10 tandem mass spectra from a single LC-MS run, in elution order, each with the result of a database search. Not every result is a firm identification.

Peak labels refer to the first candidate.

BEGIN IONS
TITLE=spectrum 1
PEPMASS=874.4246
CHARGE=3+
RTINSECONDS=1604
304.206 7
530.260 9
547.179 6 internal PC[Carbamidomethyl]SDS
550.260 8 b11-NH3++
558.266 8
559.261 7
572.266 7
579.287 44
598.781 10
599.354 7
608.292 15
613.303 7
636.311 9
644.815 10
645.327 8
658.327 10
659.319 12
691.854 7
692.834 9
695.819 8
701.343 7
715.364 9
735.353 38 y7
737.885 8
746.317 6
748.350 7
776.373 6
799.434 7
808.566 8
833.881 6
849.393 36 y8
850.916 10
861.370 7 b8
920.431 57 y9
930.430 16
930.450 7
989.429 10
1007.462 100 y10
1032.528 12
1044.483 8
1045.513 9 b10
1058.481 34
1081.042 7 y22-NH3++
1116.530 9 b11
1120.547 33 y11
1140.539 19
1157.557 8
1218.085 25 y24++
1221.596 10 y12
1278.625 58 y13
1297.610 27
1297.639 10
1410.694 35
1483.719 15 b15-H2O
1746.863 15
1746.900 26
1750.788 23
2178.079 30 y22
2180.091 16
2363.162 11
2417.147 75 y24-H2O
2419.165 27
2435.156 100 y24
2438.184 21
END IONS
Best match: SVPC[Carbamidomethyl]SDSKAIAQVGTISANSDETVGK
P(correct): 90%
Modifications: carbamidomethylation on C4
Calculated mass: 2620.2650 Da
Error: -5.0 ppm
Bond coverage: 12 of 25
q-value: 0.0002
Neutral mass: 2620.252 Da

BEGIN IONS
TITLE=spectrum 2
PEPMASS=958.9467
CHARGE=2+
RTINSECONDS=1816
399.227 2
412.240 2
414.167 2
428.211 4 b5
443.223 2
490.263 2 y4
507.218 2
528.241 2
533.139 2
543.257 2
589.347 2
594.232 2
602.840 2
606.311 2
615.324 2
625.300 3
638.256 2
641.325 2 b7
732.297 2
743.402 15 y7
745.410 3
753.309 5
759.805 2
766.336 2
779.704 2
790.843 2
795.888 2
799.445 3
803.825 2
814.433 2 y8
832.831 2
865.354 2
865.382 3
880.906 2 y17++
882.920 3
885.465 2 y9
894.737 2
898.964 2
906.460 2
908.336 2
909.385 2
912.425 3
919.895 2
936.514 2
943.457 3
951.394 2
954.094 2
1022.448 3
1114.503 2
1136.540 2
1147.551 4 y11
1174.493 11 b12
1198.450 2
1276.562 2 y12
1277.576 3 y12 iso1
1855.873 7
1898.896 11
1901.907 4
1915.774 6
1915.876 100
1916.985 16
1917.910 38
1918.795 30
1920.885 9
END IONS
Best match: VGGDVNVEM[Oxidation]DAAPGVDLSR
P(correct): 85%
Alternatives: anything else, 15%
Modifications: oxidation on M9
Calculated mass: 1915.8946 Da
Error: -8.2 ppm
Bond coverage: 8 of 18
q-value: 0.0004
Neutral mass: 1915.879 Da

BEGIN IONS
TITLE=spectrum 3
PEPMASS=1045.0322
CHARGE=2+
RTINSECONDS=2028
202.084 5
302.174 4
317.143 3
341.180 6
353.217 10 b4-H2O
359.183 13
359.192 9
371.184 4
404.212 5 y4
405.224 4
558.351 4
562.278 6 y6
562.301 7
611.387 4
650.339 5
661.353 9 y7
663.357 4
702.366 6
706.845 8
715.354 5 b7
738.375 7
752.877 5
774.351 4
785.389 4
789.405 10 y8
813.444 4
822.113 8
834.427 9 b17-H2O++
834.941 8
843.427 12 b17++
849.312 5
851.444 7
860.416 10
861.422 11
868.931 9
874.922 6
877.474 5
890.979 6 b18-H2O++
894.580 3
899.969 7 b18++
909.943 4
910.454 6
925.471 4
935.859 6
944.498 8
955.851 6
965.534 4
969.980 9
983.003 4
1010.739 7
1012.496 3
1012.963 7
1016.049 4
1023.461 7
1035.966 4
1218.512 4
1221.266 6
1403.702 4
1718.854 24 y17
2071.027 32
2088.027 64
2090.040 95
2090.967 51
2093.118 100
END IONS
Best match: ALSVPC[Carbamidomethyl]SDSKAIAQVGTISAN
P(correct): 70%
Alternatives: anything else, 30%
Neutral mass: 2088.050 Da

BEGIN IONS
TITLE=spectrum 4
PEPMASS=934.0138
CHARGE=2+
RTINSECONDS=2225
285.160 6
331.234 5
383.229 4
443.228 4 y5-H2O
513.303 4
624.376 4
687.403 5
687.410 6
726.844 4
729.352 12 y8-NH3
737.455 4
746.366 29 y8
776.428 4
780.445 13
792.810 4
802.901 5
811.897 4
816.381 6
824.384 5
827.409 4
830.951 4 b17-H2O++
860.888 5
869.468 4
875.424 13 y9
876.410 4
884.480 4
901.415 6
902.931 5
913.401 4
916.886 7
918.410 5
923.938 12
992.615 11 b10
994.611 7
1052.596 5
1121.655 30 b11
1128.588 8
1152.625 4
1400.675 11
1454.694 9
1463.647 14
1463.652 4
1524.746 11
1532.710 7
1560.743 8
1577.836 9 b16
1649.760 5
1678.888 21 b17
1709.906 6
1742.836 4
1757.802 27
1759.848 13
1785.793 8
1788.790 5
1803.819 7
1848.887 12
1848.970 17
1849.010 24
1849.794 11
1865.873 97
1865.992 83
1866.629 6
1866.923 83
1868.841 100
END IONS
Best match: GVLKPGVELVEPTSGNTGI
P(correct): 55%
Alternatives: anything else, 45%
Neutral mass: 1866.013 Da

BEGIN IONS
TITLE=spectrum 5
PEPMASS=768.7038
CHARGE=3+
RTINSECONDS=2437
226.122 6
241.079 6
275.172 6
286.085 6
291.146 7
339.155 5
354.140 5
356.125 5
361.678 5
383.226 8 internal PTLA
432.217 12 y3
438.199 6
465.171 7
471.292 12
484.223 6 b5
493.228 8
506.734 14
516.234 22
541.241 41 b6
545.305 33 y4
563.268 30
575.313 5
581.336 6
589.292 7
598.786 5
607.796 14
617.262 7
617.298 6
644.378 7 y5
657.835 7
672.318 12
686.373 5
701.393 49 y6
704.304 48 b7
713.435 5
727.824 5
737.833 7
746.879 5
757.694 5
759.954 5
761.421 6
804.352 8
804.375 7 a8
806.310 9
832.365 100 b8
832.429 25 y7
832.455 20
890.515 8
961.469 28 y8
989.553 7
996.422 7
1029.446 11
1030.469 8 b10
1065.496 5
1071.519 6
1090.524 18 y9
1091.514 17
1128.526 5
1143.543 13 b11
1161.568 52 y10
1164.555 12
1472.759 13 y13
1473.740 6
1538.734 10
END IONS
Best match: M[Oxidation]PS[Dehydrated]AVGYQPTLAEEMGVLQER
P(correct): 80%
Alternatives: anything else, 20%
Neutral mass: 2303.090 Da

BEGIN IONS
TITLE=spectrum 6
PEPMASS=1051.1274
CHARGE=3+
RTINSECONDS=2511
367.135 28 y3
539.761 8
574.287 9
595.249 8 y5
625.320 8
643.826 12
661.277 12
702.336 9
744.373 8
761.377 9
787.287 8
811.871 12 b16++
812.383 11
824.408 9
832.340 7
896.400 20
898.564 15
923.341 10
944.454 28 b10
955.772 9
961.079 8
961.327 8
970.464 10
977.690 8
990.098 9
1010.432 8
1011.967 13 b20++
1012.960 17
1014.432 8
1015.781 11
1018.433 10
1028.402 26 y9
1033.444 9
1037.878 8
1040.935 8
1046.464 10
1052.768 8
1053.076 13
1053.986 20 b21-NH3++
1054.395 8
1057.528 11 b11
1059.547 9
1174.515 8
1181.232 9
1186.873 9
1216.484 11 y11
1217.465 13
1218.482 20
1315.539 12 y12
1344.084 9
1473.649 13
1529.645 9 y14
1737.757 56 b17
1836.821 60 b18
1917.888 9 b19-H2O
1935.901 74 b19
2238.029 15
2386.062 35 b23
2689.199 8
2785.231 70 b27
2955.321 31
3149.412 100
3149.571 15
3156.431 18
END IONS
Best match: AAAEGEMKGVLGYTEDDVVSTDFNGEVC[Carbamidomethyl]TS
P(correct): 90%
Modifications: carbamidomethylation on C28
Calculated mass: 3150.3645 Da
Error: -1.3 ppm
Bond coverage: 11 of 29
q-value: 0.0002
Neutral mass: 3150.360 Da

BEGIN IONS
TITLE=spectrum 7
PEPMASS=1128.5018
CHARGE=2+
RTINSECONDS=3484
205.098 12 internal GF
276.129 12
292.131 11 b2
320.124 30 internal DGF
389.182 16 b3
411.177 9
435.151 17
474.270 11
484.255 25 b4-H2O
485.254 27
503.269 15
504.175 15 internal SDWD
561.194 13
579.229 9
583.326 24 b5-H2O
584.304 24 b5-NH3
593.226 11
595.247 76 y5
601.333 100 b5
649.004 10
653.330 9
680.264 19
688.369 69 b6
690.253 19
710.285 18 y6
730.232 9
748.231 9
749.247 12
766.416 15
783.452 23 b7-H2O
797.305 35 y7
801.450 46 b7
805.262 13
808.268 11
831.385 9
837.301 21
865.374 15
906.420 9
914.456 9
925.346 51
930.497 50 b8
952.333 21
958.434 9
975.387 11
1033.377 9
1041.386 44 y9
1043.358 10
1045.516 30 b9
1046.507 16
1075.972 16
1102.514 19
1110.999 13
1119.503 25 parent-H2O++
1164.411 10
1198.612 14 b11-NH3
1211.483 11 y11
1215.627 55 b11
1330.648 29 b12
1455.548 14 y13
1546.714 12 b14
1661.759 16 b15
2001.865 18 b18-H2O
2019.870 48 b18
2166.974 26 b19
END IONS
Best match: QYPIVSIEDGLDESDWDGFA
P(correct): 99%
Modifications: none
Calculated mass: 2254.9906 Da
Error: -0.7 ppm
Bond coverage: 14 of 19
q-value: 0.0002
Neutral mass: 2254.989 Da

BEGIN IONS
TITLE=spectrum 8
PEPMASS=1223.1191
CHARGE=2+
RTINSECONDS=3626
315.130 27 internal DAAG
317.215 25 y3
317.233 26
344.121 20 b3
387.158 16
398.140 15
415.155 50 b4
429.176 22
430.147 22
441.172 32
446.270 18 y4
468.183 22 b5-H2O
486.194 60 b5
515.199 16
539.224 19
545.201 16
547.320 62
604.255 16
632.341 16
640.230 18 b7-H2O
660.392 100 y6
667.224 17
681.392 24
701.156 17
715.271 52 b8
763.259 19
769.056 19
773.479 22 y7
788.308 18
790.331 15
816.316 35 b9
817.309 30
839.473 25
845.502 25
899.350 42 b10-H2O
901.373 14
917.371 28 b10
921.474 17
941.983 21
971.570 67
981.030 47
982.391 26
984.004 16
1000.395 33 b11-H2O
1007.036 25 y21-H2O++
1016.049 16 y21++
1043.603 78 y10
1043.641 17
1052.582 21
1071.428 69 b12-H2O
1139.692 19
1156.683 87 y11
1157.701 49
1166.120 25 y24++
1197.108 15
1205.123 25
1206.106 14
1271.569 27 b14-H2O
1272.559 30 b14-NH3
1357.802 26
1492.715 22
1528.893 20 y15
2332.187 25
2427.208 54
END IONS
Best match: [Carbamyl]-ANDAAGDGTTTATVLAQAIITEGLK
P(correct): 90%
Modifications: carbamylation on the N-terminus
Calculated mass: 2444.2395 Da
Error: -6.5 ppm
Bond coverage: 13 of 24
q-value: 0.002
Neutral mass: 2444.224 Da

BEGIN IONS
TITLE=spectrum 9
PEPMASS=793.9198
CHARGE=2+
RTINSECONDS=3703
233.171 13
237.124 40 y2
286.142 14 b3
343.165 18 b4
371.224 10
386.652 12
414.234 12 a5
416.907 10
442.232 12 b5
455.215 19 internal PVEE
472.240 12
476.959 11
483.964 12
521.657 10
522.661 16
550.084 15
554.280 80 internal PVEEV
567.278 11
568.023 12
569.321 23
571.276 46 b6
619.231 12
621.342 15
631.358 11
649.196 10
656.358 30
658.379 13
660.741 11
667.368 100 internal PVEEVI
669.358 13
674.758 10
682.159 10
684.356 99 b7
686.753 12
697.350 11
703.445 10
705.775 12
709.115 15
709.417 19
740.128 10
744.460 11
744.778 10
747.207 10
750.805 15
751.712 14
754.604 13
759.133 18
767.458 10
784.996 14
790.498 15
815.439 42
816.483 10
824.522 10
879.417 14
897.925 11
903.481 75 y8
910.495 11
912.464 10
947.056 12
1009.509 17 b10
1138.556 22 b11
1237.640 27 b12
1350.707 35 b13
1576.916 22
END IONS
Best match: GDLGVEIPVEEVIFA
P(correct): 99%
Modifications: none
Calculated mass: 1585.8239 Da
Error: +0.7 ppm
Bond coverage: 9 of 14
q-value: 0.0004
Neutral mass: 1585.825 Da

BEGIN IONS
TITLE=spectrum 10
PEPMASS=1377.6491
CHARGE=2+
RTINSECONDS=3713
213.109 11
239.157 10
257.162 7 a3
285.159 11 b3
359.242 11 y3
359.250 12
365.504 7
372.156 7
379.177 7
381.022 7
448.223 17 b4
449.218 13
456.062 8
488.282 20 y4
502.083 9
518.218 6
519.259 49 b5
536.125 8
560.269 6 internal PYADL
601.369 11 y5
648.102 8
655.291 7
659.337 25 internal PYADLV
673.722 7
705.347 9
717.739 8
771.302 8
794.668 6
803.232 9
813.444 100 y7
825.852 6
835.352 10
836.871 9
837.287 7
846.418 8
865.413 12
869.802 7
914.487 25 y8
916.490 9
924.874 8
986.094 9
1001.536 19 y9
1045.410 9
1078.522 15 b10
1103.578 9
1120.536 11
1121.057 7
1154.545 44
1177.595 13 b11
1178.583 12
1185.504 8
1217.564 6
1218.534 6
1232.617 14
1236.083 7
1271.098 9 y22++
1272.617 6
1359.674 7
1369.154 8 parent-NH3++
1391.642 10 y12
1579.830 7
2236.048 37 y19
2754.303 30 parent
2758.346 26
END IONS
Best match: [Carbamyl]-GLAYAPYADLVWC[Carbamidomethyl]ETSTPDLELAR
P(correct): 90%
Modifications: carbamylation on the N-terminus and carbamidomethylation on C13
Calculated mass: 2753.3007 Da
Error: -6.2 ppm
Bond coverage: 13 of 23
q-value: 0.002
Neutral mass: 2753.284 Da

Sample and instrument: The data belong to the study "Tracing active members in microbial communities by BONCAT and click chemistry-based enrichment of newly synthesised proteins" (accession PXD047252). The study covers Saccharomyces cerevisiae and Escherichia coli str. K-12 substr. W3110. The enzyme used for digestion was trypsin. The measurements were made on Bruker Daltonics timsTOF series.